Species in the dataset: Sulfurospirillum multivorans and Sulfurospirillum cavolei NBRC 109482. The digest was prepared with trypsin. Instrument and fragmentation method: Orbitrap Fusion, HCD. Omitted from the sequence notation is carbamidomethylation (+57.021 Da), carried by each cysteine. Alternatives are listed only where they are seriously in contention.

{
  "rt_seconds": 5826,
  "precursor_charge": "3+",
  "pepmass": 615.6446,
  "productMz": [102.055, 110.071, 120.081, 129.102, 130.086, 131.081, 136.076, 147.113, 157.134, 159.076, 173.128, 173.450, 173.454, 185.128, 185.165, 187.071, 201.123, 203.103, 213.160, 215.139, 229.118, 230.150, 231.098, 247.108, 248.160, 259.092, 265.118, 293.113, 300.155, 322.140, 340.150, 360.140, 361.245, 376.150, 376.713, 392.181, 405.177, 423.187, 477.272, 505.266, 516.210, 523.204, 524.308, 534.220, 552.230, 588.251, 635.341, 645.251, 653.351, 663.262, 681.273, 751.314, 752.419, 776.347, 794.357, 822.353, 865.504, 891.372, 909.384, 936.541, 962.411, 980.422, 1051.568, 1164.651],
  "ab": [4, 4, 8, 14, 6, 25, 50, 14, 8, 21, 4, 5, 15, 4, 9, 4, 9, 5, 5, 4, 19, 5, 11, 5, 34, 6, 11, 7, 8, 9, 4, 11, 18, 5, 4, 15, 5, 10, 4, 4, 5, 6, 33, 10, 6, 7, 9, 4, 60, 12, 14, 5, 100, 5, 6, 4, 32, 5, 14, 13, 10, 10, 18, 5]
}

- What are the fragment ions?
  imm. E (102.055); y1-18 (129.102); y1-17 (130.086); a2 (131.081); imm. Y (136.076); y1 (147.113); int(AL-28) (157.134); b2 (159.076); int(AL) (185.128); int(LV-28) (185.165); int(DA) (187.071); int(LD-28) (201.123); int(TE-28) (203.103); int(LV) (213.160); int(LT) (215.139); int(LD) (229.118); y2-18 (230.150); int(TE) (231.098); int(YT-18) (247.108); y2 (248.160); int(EE) (259.092); int(YT) (265.118); int(EY) (293.113); int(LDA) (300.155); b3 (322.140); int(TEE) (360.140); y3 (361.245); y6^2 (376.713); int(VEY) (392.181); b4-18 (405.177); b4 (423.187); int(LVEY) (505.266); int(YTEE) (523.204); y4 (524.308); b5-18 (534.220); b5 (552.230); y5-18 (635.341); y5 (653.351); b6-18 (663.262); b6 (681.273); y6 (752.419); b7-18 (776.347); b7 (794.357); y7 (865.504); b8-18 (891.372); b8 (909.384); y8 (936.541); b9-18 (962.411); b9 (980.422); y9 (1051.568); y10 (1164.651)

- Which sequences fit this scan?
  #1 SAYTEELDALVEYLTK (0.99)